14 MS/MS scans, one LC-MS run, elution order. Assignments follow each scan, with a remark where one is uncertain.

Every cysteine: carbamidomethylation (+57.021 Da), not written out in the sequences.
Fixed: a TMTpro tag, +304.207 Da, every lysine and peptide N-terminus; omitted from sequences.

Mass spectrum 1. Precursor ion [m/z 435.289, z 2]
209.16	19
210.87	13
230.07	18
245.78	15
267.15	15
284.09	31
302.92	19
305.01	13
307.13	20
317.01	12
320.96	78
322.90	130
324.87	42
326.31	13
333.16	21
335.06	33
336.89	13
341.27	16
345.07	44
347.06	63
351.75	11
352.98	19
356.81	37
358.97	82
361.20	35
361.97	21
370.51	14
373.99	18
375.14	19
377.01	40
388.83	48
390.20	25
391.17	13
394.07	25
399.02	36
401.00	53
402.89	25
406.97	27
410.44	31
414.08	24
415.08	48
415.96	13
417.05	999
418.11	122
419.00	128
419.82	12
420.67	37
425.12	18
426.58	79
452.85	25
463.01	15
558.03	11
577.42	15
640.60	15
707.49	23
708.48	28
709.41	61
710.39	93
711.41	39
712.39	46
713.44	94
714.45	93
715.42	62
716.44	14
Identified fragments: none made
Match: unassigned

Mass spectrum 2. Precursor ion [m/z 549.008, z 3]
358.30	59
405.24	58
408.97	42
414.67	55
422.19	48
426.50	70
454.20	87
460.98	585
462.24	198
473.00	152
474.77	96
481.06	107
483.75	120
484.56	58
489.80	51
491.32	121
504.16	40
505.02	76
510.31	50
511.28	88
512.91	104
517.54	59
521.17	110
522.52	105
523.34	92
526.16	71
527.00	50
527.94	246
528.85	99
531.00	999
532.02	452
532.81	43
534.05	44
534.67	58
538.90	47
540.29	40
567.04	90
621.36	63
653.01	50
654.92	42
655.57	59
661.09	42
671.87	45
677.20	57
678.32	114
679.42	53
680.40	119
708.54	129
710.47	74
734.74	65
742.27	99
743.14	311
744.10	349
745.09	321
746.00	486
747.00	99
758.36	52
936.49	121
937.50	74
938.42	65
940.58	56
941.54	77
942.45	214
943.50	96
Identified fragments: none made
Match: unassigned

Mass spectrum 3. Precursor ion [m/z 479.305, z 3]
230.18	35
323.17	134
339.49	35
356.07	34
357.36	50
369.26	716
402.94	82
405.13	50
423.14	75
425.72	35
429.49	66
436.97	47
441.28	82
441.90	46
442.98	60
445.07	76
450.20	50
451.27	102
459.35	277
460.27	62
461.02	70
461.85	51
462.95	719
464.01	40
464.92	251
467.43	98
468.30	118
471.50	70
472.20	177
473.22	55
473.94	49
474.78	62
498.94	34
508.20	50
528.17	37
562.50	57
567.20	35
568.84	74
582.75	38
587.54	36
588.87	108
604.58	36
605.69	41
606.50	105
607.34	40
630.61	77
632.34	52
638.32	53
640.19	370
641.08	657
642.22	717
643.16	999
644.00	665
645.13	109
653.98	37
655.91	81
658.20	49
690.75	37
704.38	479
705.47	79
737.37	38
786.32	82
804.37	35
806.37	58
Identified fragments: none made
Match: no reliable match

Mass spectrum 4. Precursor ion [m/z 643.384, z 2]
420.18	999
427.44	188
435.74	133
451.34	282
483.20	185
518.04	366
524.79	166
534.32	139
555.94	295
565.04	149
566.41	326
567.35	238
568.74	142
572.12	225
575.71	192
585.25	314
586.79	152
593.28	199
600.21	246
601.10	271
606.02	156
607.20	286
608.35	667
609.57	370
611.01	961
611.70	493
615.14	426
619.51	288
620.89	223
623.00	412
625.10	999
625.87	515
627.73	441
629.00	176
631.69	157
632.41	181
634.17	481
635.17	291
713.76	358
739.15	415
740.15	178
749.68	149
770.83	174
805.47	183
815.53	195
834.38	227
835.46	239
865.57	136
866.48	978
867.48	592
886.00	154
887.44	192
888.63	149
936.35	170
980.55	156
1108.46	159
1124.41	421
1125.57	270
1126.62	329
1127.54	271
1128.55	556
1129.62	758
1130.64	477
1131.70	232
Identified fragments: none made
Match: not identified

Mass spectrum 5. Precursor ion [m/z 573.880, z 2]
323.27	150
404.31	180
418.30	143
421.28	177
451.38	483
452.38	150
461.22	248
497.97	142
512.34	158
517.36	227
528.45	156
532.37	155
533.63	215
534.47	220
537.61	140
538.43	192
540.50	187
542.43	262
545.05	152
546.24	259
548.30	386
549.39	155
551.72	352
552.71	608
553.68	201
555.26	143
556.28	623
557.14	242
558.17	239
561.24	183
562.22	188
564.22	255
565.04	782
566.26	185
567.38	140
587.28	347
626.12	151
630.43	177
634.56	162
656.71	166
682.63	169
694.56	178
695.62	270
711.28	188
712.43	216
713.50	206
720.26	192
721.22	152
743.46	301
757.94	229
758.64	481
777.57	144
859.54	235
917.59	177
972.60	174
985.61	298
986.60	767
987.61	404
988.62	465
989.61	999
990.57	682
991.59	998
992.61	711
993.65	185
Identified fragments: {"prec-H2O++": 565.04, "b5": 758.64, "b6": 859.54, "b2": 517.36, "y6": 630.43, "b7": 972.60, "b1": 418.30}
Match: LVAVATLR
Estimated probability: 0.45
Next best: VLLQTLR (0.10)
More than one sequence is compatible with the scan.

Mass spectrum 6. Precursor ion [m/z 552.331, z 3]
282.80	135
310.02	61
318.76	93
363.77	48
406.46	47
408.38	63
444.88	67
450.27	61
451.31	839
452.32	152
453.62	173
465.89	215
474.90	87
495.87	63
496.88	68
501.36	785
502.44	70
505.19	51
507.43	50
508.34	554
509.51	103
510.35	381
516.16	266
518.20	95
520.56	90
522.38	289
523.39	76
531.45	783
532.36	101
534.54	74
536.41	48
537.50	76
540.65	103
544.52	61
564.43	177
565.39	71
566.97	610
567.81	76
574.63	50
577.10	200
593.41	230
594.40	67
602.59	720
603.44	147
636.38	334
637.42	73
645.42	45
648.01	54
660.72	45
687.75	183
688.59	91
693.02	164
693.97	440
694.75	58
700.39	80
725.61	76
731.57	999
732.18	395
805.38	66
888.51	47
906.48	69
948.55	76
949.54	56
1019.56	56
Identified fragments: {"y4-H2O": 731.57, "y1": 451.31, "b7-H2O++": 501.36, "b9++": 602.59, "y2": 508.34, "b7++": 510.35, "y3": 636.38, "b6++": 453.62, "y1 iso1": 452.32, "y2 iso1": 509.51, "y3++": 318.76, "y3 iso1": 637.42, "b6": 906.48, "b5": 805.38, "b7": 1019.56, "b6-H2O": 888.51, "b4": 645.42}
Match: GGLLCTLQGK
Estimated probability: 0.90
Next best: -
Chemical formula: C60[13C]14H129N15[15N]4O20S
Theoretical neutral mass: 1653.9733 Da

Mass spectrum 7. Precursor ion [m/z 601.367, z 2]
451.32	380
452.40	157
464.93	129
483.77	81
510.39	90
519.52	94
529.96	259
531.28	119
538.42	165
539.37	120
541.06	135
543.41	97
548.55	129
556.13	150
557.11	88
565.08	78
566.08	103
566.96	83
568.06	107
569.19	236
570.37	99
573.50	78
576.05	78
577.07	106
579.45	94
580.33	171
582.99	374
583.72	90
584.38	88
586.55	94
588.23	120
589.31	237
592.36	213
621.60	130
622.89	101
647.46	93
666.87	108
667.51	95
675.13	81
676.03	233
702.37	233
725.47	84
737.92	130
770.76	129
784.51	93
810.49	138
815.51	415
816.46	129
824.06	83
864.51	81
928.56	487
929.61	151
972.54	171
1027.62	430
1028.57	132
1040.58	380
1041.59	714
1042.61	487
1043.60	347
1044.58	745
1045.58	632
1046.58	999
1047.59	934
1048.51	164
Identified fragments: {"b5": 928.56, "b6": 1027.62, "b4": 815.51, "b3": 702.37, "prec-H2O++": 592.36, "b5 iso1": 929.61, "y6": 810.49, "b6 iso1": 1028.57, "b4 iso1": 816.46, "y5": 647.46}
Match: SYFLIVR
Estimated probability: 0.90
Next best: -
Chemical formula: C52[13C]7H93N11[15N]2O13
Theoretical neutral mass: 1200.7191 Da

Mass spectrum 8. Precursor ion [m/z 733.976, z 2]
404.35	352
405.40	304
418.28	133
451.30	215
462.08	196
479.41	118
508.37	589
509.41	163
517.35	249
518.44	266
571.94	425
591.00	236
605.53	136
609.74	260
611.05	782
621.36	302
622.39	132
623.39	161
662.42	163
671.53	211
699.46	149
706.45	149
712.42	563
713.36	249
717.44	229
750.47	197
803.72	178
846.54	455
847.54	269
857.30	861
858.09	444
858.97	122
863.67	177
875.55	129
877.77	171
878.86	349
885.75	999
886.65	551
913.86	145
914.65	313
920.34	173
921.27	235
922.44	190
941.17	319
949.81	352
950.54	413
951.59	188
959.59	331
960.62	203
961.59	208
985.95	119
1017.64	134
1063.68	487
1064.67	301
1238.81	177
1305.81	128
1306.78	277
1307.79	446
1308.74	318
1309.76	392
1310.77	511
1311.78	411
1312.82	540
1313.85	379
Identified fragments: {"y2": 508.37, "b5": 846.54, "b6": 959.59, "y3": 621.36, "b5 iso1": 847.54, "b4": 717.44, "y1": 451.30, "b6 iso1": 960.62, "y4": 750.47, "y2 iso1": 509.41, "b4-H2O": 699.46, "b1": 418.28, "y3 iso1": 622.39}
Match: ILSVELGK
Estimated probability: 0.90
Next best: -
Chemical formula: C55[13C]14H121N11[15N]4O18
Theoretical neutral mass: 1465.9365 Da

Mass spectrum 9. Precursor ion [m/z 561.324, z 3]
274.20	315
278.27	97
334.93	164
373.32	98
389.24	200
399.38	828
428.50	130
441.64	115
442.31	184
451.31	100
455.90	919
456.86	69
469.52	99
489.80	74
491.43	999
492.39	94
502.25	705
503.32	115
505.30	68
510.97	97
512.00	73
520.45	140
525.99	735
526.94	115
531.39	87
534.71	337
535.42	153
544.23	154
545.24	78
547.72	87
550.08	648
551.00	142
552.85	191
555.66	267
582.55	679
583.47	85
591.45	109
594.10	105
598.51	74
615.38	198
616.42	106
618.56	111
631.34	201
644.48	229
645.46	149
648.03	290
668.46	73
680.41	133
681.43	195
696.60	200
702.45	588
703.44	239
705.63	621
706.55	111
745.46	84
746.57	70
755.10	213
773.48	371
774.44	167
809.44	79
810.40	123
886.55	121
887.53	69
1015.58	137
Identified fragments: {"b6++": 502.25, "b7-H2O++": 550.08, "prec-H2O+++": 555.66, "b3": 644.48, "y5": 680.41, "b5-H2O++": 428.50, "y3-H2O": 451.31, "y7++": 469.52, "b2": 531.39, "b4": 745.46, "y6": 809.44, "b8-H2O++": 598.51}
Match: ILLTQENPFFR
Estimated probability: 0.60
Next best: -

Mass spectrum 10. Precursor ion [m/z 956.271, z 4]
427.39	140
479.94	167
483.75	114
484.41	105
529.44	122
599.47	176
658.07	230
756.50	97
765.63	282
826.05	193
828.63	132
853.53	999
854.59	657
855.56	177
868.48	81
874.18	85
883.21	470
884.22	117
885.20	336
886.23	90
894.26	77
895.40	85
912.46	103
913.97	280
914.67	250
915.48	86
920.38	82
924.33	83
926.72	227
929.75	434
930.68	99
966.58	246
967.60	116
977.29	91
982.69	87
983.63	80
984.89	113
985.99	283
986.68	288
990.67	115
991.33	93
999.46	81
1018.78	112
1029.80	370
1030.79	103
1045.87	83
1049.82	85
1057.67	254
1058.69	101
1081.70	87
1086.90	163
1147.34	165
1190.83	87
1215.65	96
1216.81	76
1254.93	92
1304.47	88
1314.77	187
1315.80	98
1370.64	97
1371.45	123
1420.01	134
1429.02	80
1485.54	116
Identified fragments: {"y8": 853.53, "y8 iso1": 854.59, "y18++": 883.21, "b17++": 929.75, "b19++": 1029.80, "b18++": 985.99, "b8": 1057.67, "y9": 966.58, "y19++": 926.72, "y16++": 826.05, "b11": 1314.77, "y24++": 1147.34, "b21++": 1086.90, "y8++": 427.39, "b28-H2O++": 1420.01, "y9 iso1": 967.60, "b29++": 1485.54, "y21++": 1018.78, "y4": 484.41, "b8 iso1": 1058.69, "b11 iso1": 1315.80, "y7": 756.50, "b10": 1215.65, "y26++": 1254.93, "b18-H2O++": 977.29, "y27++": 1304.47, "y25++": 1190.83, "b28++": 1429.02, "b16++": 894.26, "b10 iso1": 1216.81}
Match: AQAALQAVSAVQSGSLALSGGPSNEGTVLPGQSPVLR
Estimated probability: 0.90
Next best: -
Chemical formula: C158[13C]7H278N46[15N]2O55
Theoretical neutral mass: 3821.0608 Da

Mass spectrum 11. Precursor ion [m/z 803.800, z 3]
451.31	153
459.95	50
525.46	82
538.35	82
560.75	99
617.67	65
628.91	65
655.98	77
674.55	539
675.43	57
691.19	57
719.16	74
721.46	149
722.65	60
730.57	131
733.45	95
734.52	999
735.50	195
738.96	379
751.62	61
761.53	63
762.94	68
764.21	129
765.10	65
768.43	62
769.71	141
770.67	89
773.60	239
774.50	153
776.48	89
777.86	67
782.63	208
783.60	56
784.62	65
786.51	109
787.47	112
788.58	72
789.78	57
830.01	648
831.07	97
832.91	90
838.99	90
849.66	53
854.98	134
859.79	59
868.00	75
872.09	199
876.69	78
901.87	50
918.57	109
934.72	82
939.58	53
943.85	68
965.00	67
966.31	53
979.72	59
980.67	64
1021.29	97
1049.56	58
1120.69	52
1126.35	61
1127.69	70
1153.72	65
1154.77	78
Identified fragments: none made
Match: no confident match

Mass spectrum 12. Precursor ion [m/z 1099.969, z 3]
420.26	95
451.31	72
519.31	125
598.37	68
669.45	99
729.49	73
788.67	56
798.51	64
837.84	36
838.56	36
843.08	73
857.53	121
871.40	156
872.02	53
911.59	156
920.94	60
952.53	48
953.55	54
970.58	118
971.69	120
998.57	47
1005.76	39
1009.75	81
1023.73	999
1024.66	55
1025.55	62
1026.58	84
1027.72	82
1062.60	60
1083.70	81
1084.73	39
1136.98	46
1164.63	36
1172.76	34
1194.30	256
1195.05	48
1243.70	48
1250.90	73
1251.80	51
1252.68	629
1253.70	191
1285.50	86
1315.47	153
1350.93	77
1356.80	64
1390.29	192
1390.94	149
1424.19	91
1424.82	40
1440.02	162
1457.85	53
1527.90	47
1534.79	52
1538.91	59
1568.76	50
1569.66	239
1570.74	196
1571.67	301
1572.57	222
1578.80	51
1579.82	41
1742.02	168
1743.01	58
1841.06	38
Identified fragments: {"b14++": 1023.73, "y8": 1252.68, "b17++": 1194.30, "y20++": 1390.29, "y8 iso1": 1253.70, "y10": 1742.02, "y21++": 1440.02, "y5": 911.59, "y10++": 871.40, "b19++": 1315.47, "b2": 519.31, "b6": 857.53, "y12++": 971.69, "b7": 970.58, "y3": 669.45, "b1": 420.26, "b21++": 1424.19, "y18++": 1285.50, "y6": 1026.58, "b8": 1083.70, "b20++": 1350.93, "y9++": 843.08, "b18++": 1250.90, "b4": 729.49, "y1": 451.31, "b10": 1356.80, "y4": 798.51, "b12-H2O": 1538.91, "y10 iso1": 1743.01, "b11": 1457.85, "b7-H2O": 952.53, "b9": 1243.70, "b8 iso1": 1084.73, "y11": 1841.06, "y15++": 1164.63}
Match: DVPIGAIICITVGKPEDIEAFK
Estimated probability: 0.99
Next best: -
Chemical formula: C132[13C]21H252N28[15N]6O42S
Theoretical neutral mass: 3296.8876 Da

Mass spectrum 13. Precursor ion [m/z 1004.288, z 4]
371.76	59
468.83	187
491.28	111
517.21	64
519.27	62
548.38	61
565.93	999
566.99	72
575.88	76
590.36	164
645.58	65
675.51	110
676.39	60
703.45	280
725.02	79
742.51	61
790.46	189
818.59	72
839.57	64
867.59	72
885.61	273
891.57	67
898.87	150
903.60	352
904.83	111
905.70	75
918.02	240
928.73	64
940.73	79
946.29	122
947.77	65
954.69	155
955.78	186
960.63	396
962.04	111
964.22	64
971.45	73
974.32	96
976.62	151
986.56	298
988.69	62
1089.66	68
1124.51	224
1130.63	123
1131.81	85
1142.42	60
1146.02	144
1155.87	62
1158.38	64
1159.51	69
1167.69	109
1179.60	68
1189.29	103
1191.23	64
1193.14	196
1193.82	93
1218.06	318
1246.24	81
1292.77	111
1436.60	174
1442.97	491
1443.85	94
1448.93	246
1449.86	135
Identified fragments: {"y8++": 565.93, "b24++": 1442.97, "b11": 1448.93, "y6++": 468.83, "b8++": 590.36, "b11 iso1": 1449.86, "y8": 1130.63, "b9": 1292.77, "b10++": 675.51, "y8 iso1": 1131.81, "b8": 1179.60, "y3": 645.58, "y5": 839.57, "y2": 548.38, "y4": 742.51, "y4++": 371.76}
Match: IM(ox)TTLSVLLGVDLGSM(ox)DEEEEIATPPPPPPPK
Estimated probability: 0.90
Next best: -
Chemical formula: C166[13C]14H295N35[15N]4O58S2
Theoretical neutral mass: 4013.1126 Da

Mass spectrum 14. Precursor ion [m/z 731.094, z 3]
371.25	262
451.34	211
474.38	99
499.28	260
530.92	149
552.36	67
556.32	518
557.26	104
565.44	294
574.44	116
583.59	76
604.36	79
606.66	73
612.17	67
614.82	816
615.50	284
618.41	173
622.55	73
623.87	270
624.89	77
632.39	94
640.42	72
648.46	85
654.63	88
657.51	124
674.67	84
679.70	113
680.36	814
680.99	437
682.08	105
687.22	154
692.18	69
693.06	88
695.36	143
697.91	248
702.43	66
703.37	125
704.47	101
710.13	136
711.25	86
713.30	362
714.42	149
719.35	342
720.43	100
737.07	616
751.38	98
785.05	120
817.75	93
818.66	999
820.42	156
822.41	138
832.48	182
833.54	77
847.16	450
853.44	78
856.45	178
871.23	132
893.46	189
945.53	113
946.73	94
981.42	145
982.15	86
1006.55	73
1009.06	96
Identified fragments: {"b12++": 818.66, "b9-H2O++": 614.82, "b10++": 680.36, "b11++": 737.07, "y5": 556.32, "b13++": 847.16, "y6": 719.35, "b8-H2O++": 565.44, "b9++": 623.87, "y3": 371.25, "y4": 499.28, "y16++": 893.46, "y7": 832.48, "b4-H2O": 703.37, "b8++": 574.44, "y12++": 679.70, "y8": 945.53, "y5 iso1": 557.26, "y6 iso1": 720.43, "b16++": 1009.06, "y7 iso1": 833.54, "y6-NH3": 702.43}
Match: TEGELLLSVLLYGQPVR
Estimated probability: 0.99
Next best: -
Chemical formula: C94[13C]7H168N22[15N]2O29
Theoretical neutral mass: 2190.2585 Da

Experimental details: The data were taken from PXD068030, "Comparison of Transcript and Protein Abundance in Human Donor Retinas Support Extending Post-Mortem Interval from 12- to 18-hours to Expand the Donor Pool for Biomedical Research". Sample organism: Homo sapiens. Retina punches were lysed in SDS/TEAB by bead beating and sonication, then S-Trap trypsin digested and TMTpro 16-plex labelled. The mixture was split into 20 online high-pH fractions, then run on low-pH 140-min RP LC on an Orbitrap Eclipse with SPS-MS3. Conditions of this sample: material: retina (macular punch inferior to fovea); mixed in multiplex: post-mortem interval 12 h and 18 h, 7 donors; fraction: high pH fraction 33% acetonitrile. Cleaved with trypsin. Measured on Orbitrap Eclipse (CID). Fragments were measured at unit resolution, so match them within 0.5 m/z.